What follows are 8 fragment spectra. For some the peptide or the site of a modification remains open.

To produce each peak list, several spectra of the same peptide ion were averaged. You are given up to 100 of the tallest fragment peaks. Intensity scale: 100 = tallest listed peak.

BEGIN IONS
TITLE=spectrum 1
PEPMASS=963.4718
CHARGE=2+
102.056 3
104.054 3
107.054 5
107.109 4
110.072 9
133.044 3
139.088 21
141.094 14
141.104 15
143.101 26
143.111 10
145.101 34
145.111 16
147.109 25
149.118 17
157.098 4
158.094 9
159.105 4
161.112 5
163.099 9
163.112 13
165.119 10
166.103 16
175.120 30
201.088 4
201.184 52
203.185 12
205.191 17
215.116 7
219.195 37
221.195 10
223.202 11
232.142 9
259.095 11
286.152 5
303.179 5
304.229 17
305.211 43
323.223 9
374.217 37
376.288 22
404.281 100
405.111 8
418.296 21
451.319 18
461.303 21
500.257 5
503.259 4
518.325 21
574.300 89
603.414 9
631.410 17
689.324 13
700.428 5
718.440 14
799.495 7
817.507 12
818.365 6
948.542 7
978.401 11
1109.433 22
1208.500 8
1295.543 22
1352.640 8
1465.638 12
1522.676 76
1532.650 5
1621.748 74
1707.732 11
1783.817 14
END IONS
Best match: [iTRAQ8plex]-VGGLSVMC[Carbamidomethyl]EDAEAAGR
ID confidence: 99%
Mods: an iTRAQ 8-plex tag on the N-terminus and carbamidomethylation on C8
Matched intensity: 54%
Cleavages seen: 15 of 15
From protein: Aromatic-amino-acid aminotransferase (tyrB, P04693)
Protein positions: 256-271
Organism: Escherichia coli
Interpreted peaks:
404.281 → b1
574.300 → y6
1522.676 → y15
305.211 → cleaved tag
374.217 → y4
175.120 → y1
1295.543 → y12
376.288 → a1
1109.433 → y10
461.303 → b2
518.325 → b3
631.410 → b4
718.440 → b5
689.324 → y7
1465.638 → y14
817.507 → b6
978.401 → y9
232.142 → y2
603.414 → a4
158.094 → y1-NH3
1352.640 → b10
1208.500 → y11
405.111 → int. C[Carbamidomethyl]ED
948.542 → b7
215.116 → y2-NH3
799.495 → b6-H2O
818.365 → y8
700.428 → b5-H2O
286.152 → y3-NH3
303.179 → y3
503.259 → y5
201.088 → int. AE
104.054 → imm(M)
133.044 → imm(C(cam))
102.056 → imm(E)

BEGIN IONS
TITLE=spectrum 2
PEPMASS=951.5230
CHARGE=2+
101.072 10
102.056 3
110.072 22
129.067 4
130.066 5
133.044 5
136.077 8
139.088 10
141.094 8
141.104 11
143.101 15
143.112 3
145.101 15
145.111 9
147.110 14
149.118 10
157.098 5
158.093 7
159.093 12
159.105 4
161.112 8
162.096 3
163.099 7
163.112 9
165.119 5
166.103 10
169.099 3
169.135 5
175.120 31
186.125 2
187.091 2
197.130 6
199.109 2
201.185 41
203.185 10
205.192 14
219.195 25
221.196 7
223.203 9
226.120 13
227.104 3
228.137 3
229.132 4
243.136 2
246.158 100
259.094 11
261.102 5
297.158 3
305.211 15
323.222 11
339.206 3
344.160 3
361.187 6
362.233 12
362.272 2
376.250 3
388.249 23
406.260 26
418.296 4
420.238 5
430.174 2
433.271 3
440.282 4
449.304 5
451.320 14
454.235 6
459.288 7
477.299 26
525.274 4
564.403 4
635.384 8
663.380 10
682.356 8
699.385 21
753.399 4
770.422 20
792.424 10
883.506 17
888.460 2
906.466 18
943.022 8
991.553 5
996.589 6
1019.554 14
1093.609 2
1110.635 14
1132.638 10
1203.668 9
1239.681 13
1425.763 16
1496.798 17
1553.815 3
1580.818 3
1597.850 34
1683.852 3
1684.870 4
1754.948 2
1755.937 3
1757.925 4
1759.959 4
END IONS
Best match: [iTRAQ8plex]-TAWENIIAPQLDAR
ID confidence: 99%
Mods: an iTRAQ 8-plex tag on the N-terminus
Matched intensity: 53%
Cleavages seen: 11 of 13
From protein: Molybdenum cofactor biosynthesis protein B (moaB, P0AEZ9)
Protein positions: 145-158
Organism: Escherichia coli
Interpreted peaks:
246.158 → y2
175.120 → y1
406.260 → b1
477.299 → b2
699.385 → y6
770.422 → y7
906.466 → b5
1496.798 → y13
883.506 → y8
1425.763 → y12
305.211 → cleaved tag
1110.635 → y10
1019.554 → b6
1239.681 → y11
226.120 → int. PQ
159.093 → imm(W)
141.104 → int. AP-CO
101.072 → imm(Q)
792.424 → b4
1132.638 → b7
663.380 → b3
1203.668 → b8
943.022 → prec-NH3²⁺
635.384 → a3
682.356 → y6-NH3
158.093 → y1-NH3
459.288 → b2-H2O
996.589 → y9
361.187 → y3
454.235 → int. PQLD
449.304 → a2
991.553 → a6
229.132 → y2-NH3
753.399 → y7-NH3
525.274 → int. PQLDA
297.158 → int. APQ
169.099 → int. AP
344.160 → y3-NH3
339.206 → int. PQL
228.137 → int. NI
102.056 → imm(E)
430.174 → int. WEN
888.460 → b5-H2O
1093.609 → y10-NH3

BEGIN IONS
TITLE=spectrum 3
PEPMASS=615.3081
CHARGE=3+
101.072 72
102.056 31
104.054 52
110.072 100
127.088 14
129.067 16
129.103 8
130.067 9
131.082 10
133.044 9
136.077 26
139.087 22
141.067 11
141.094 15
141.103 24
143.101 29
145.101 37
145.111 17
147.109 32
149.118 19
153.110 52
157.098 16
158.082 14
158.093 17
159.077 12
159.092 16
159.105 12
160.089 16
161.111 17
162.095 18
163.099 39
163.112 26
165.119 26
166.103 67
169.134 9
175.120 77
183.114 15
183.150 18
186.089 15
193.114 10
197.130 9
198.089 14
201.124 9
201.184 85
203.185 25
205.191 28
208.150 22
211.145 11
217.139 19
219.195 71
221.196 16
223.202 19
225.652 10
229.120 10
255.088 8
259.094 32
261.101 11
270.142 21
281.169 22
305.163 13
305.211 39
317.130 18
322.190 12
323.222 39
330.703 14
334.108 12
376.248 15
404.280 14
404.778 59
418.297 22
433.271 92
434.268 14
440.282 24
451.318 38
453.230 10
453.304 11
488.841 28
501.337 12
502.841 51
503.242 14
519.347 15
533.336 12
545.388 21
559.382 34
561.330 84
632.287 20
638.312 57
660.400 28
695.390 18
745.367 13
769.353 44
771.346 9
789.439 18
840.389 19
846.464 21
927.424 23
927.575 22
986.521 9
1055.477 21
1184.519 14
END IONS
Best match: [iTRAQ8plex]-QQVEGASAMGQMFR
ID confidence: 99%
Mods: an iTRAQ 8-plex tag on the N-terminus
Matched intensity: 31%
Cleavages seen: 12 of 13
From protein: Protein YdgA (ydgA, P77804)
Protein positions: 437-450
Organism: Escherichia coli
Interpreted peaks:
433.271 → b1
561.330 → b2
175.120 → y1
101.072 → imm(Q)
638.312 → y5
104.054 → imm(M)
769.353 → y6
305.211 → cleaved tag
102.056 → imm(E)
660.400 → b3
927.424 → y8
1055.477 → y10
846.464 → b5
840.389 → y7
317.130 → int. MGQ
789.439 → b4
158.093 → y1-NH3
434.268 → b1 M+1
1184.519 → y11
305.163 → y2-NH3
533.336 → a2
322.190 → y2
453.230 → y3
986.521 → b7-H2O

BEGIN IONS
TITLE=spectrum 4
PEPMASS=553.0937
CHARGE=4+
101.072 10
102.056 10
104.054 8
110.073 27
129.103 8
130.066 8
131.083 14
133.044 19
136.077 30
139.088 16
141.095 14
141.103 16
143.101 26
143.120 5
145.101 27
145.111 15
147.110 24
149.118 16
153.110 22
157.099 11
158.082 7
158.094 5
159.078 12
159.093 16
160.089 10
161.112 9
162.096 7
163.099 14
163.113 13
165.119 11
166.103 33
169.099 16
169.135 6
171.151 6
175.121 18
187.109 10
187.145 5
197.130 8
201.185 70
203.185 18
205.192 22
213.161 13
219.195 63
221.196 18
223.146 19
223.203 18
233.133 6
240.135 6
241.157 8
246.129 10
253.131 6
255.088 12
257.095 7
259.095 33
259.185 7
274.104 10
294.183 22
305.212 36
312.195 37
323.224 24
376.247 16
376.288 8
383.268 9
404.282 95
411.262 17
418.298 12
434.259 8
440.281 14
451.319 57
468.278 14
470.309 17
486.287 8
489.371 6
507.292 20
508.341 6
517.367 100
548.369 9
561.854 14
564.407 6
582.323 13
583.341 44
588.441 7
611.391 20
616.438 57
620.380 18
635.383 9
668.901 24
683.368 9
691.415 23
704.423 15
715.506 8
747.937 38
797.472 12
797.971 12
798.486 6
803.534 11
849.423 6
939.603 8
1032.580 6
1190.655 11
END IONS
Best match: [iTRAQ8plex]-VLVVSADVYRPAAIK[iTRAQ8plex]
ID confidence: 99%
Mods: an iTRAQ 8-plex tag on the N-terminus and an iTRAQ 8-plex tag on K15
Matched intensity: 32%
Cleavages seen: 11 of 14
From protein: Signal recognition particle protein (ffh, P0AGD7)
Protein positions: 132-146
Organism: Escherichia coli
Interpreted peaks:
517.367 → b2
404.282 → b1
451.319 → y1
616.438 → b3
747.937 → y11²⁺
305.212 → cleaved tag
136.077 → imm(Y)
668.901 → y9²⁺
611.391 → y8²⁺
704.423 → y10²⁺
561.854 → y7²⁺
797.971 → y12²⁺ M+1
797.472 → y12²⁺
803.534 → y5
274.104 → int. SAD
376.288 → a1
715.506 → b4
588.441 → a3
240.135 → int. PAA
489.371 → a2
798.486 → y12²⁺ M+2
564.407 → y2

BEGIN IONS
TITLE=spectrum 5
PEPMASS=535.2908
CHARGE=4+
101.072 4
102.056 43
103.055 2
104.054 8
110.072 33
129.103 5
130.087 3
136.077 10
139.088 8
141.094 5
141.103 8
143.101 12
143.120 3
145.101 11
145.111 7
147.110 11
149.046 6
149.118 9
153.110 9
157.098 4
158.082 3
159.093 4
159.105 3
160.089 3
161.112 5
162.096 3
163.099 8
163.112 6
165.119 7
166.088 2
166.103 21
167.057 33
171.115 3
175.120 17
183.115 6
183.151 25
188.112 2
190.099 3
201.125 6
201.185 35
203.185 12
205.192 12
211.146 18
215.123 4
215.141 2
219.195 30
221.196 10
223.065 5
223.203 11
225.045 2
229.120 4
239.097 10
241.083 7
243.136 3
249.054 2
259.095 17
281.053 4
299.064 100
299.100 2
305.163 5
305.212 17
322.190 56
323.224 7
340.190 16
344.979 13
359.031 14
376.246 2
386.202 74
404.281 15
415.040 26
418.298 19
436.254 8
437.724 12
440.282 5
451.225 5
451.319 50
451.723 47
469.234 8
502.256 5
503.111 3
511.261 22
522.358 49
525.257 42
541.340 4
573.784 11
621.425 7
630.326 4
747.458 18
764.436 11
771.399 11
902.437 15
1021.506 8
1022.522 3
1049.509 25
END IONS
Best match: [iTRAQ8plex]-VHDDMFPLEEVAK[iTRAQ8plex]
ID confidence: 99%
Mods: an iTRAQ 8-plex tag on the N-terminus and an iTRAQ 8-plex tag on K13
Matched intensity: 38%
Cleavages seen: 10 of 12
From protein: Exodeoxyribonuclease III (xthA, P09030)
Protein positions: 37-49
Organism: Escherichia coli
Interpreted peaks:
386.202 → b4²⁺
451.319 → y1
522.358 → y2
451.723 → b5²⁺
102.056 → imm(E)
525.257 → b6²⁺
110.072 → imm(H)
1049.509 → b6
305.212 → cleaved tag
340.190 → int. PLE
404.281 → b1
902.437 → b5
771.399 → b4
573.784 → b7²⁺
469.234 → int. PLEE
1021.506 → a6
104.054 → imm(M)
621.425 → y3
541.340 → b2
630.326 → b8²⁺
1022.522 → a6 M+1

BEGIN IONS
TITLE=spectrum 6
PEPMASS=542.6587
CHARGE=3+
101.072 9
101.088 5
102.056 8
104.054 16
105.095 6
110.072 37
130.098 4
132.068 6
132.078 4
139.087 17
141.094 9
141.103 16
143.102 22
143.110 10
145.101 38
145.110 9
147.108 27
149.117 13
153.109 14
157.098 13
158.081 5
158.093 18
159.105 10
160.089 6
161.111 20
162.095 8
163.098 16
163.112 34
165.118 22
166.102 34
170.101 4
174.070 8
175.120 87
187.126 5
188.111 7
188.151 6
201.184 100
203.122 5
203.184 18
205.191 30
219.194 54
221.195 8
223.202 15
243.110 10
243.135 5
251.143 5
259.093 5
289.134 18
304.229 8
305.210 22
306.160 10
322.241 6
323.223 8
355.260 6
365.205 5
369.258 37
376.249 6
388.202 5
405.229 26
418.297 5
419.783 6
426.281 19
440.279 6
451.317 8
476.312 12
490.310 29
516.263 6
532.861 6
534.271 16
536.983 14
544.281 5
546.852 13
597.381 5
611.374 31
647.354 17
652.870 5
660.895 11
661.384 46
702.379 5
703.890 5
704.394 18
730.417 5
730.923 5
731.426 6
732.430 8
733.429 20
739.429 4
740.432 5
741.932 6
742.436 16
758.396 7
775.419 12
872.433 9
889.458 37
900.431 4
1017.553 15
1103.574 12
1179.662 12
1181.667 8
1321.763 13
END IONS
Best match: [iTRAQ8plex]-K[iTRAQ8plex]NQLEVMR
ID confidence: 99%
Mods: an iTRAQ 8-plex tag on the N-terminus and an iTRAQ 8-plex tag on K1
Matched intensity: 33%
Cleavages seen: 7 of 7
From protein: Malate synthase A (aceB, P08997)
Protein positions: 387-394
Organism: Escherichia coli
Interpreted peaks:
175.120 → y1
369.258 → b1²⁺
889.458 → y7
611.374 → b5²⁺
490.310 → b3²⁺
405.229 → y3
305.210 → cleaved tag
426.281 → b2²⁺
289.134 → y2-NH3
158.093 → y1-NH3
647.354 → y5
534.271 → y4
104.054 → imm(M)
536.983 → prec-NH3³⁺
546.852 → b4²⁺
775.419 → y6
660.895 → b6²⁺
306.160 → y2
872.433 → y7-NH3
101.072 → imm(Q)
102.056 → imm(E)
758.396 → y6-NH3
516.263 → y4-H2O
203.122 → y3²⁺
388.202 → y6²⁺

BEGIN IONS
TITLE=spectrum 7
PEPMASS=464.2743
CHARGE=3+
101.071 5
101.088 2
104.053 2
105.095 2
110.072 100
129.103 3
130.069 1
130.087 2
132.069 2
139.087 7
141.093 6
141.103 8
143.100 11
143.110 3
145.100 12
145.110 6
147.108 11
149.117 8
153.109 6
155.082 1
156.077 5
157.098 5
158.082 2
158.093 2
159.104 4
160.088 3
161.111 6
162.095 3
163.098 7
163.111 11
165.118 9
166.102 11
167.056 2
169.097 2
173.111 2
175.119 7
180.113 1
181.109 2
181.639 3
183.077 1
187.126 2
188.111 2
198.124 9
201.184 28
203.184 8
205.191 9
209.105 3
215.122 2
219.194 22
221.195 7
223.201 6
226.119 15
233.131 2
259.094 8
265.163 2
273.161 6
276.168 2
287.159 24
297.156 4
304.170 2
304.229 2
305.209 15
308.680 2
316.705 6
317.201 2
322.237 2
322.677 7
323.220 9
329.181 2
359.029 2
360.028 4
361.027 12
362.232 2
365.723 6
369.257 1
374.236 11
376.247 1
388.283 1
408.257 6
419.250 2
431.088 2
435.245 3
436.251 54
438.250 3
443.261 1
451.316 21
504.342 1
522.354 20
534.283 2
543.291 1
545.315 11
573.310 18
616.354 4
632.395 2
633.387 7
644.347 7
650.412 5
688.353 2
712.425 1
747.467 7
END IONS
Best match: [iTRAQ8plex]-MHAPQAK[iTRAQ8plex]
ID confidence: 99%
Mods: an iTRAQ 8-plex tag on the N-terminus and an iTRAQ 8-plex tag on K7
Matched intensity: 52%
Cleavages seen: 6 of 6
From protein: Fructose-6-phosphate aldolase 1 (fsaA, P78055)
Protein positions: 155-161
Organism: Escherichia coli
Interpreted peaks:
110.072 → imm(H)
436.251 → b1
287.159 → b2²⁺
451.316 → y1
522.354 → y2
573.310 → b2
305.209 → cleaved tag
226.119 → int. PQ
374.236 → y4²⁺
545.315 → a2
198.124 → int. PQ-CO
141.103 → int. AP-CO
747.467 → y4
633.387 → y3-NH3
322.677 → b3²⁺
644.347 → b3
408.257 → a1
365.723 → y4-NH3²⁺
650.412 → y3
101.071 → imm(Q)
297.156 → int. APQ
616.354 → a3
209.105 → int. HA
169.097 → int. AP
181.109 → int. HA-CO
632.395 → y3-H2O
104.053 → imm(M)
504.342 → y2-H2O

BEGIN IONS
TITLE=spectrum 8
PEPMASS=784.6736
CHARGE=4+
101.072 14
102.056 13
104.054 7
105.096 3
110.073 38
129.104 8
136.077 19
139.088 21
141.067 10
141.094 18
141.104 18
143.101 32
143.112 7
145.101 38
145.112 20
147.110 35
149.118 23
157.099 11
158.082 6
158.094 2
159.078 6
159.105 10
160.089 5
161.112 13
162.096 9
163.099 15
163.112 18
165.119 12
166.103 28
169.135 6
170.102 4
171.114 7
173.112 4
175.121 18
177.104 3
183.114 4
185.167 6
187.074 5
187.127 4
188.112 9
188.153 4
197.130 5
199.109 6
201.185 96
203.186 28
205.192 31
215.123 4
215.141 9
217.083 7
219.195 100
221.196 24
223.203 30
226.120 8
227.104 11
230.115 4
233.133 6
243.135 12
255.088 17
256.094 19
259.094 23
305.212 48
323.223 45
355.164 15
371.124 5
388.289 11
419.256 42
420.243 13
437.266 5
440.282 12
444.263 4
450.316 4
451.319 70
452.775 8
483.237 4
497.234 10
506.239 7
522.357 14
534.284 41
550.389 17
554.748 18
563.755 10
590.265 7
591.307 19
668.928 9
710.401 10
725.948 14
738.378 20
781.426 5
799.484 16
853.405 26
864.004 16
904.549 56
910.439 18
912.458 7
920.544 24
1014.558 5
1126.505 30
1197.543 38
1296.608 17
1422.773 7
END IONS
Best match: [iTRAQ8plex]-NN[Deamidated]GFDGTDAVLEFNK[iTRAQ8plex]PEQVK[iTRAQ8plex]
ID confidence: 80%
Alternative assignments: [iTRAQ8plex]-N[Deamidated]NGFDGTDAVLEFNK[iTRAQ8plex]PEQVK[iTRAQ8plex] 20%
From protein: sn-glycerol-3-phosphate-binding periplasmic protein UgpB (ugpB, P0AG80)
Protein positions: 213-232
Organism: Escherichia coli
Interpreted peaks for the leading candidate:
451.319 → y1
904.549 → y5
305.212 → cleaved tag
419.256 → b1
534.284 → b2
1197.543 → b9
1126.505 → b8
853.405 → b5
920.544 → y10²⁺
738.378 → b4
591.307 → b3
1296.608 → b10
550.389 → y2
799.484 → y8²⁺
864.004 → y9²⁺
355.164 → int. PEQ
725.948 → y7²⁺
101.072 → imm(Q)
102.056 → imm(E)
668.928 → y6²⁺
452.775 → y5²⁺
444.263 → y5-NH3²⁺

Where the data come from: Sample: Escherichia coli. Peptides were fragmented with HCD.